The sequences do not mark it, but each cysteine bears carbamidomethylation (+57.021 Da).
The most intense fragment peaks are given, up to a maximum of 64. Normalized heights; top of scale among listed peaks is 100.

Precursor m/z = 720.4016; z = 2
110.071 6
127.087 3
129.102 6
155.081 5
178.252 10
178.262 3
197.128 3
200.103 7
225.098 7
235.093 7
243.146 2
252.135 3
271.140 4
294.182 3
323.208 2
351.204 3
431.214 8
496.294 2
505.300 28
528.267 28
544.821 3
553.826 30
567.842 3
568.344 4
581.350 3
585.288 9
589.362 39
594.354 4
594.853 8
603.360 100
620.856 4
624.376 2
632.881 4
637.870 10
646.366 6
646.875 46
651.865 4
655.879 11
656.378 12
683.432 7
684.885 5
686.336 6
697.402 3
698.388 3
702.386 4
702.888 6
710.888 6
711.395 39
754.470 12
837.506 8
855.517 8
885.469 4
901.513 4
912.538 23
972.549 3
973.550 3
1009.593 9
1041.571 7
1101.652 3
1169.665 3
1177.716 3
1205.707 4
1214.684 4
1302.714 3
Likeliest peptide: AGAAKRKATGPPVSE
Chance of being right: 0.99
Runners-up: n/a
Matched intensity: 76%
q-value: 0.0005
Organism: Homo sapiens
Observed mass: 1438.789 Da
Peptide ends: one end was not made by the enzyme
Stretches of unproven order: none
Peak assignments:
127.087  int GP-CO
155.081  int GP
197.128  int PV
200.103  b3+
235.093  y2+
243.146  a4+
252.135  int GPP
271.140  b4+
294.182  int PPV
351.204  int GPPV
431.214  y4+
496.294  b11-H2O++
505.300  b11++
528.267  y5+
544.821  b12-H2O++
553.826  b12++
585.288  y6+
594.354  b13-H2O++
594.853  b13-NH3++
603.360  b13++
620.856  y12++
637.870  b14-H2O++
646.875  b14++
656.378  y13++
683.432  b7+
684.885  y14++
686.336  y7+
711.395  p-H2O++
754.470  b8+
837.506  b9-H2O+
855.517  b9+
885.469  y9+
912.538  b10+
1009.593  b11+
1041.571  y10+
1169.665  y11+
1177.716  a13+
1205.707  b13+

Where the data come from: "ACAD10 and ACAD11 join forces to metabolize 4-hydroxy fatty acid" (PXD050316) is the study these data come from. Species sampled: Homo sapiens. Experimental condition: material: cell lysate affinity pull-down; extract: anti-HA pull-down. Protein digestion was performed with Glu-C. Instrument and fragmentation method: Orbitrap Fusion Lumos, HCD.